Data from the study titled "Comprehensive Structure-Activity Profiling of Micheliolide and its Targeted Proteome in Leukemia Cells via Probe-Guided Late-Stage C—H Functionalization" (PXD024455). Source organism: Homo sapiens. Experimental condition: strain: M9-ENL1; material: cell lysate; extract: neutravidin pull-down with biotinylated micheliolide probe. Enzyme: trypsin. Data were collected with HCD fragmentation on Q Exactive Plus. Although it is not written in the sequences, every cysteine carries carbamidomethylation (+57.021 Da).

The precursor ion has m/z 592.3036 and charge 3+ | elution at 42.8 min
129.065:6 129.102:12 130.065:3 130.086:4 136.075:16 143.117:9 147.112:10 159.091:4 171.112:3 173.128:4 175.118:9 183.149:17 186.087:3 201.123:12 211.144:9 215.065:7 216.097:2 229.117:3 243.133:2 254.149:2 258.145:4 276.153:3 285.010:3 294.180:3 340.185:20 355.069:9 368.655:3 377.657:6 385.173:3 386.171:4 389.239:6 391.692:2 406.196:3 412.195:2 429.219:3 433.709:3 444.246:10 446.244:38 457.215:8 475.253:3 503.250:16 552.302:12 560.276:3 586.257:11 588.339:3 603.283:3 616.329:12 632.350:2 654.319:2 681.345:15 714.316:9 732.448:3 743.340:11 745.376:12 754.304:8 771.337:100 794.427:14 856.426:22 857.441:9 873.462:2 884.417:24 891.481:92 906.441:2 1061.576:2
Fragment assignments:
y(1): 147.112
y(2): 276.153
y(3): 389.239
y(4): 552.302
y(5): 681.345
y(6): 794.427
y(7): 891.481
y(7)^2+: 446.244
b(4): 457.215
b(5): 586.257
b(6): 714.316
b(7): 771.337
b(7)^2+: 386.171
b(8): 884.417
y(1)-18: 129.102
y(1)-17: 130.086
y(2)-18: 258.145
y(7)-18: 873.462
b(7)-17: 754.304
b(7)-17^2+: 377.657
b(8)-18^2+: 433.709
a(4): 429.219
a(7): 743.340
a(8): 856.426
int GI-28: 143.117
int GI: 171.112
int IP-28: 183.149
int QG: 186.087
int IP: 211.144
int LE: 243.133
int PLE: 340.185
int LEY: 406.196
int PLEY: 503.250
int PLEYL: 616.329
int PLEYLE: 745.376
imm(Y): 136.075
Top hit: GRNEEQGIPLEYLEK
Certainty: very strong
Mods: none
Molecular formula: C77H123N21O27
Monoisotopic mass: 1773.8897 Da
Precursor error: -0.4 ppm
Matched intensity: 82%
Bonds covered: 11 of 14
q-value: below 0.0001
From protein: Deoxycytidine kinase (DCK, P27707)
Residues: 193-207
Organism: Homo sapiens
Precursor neutral mass: 1773.889 Da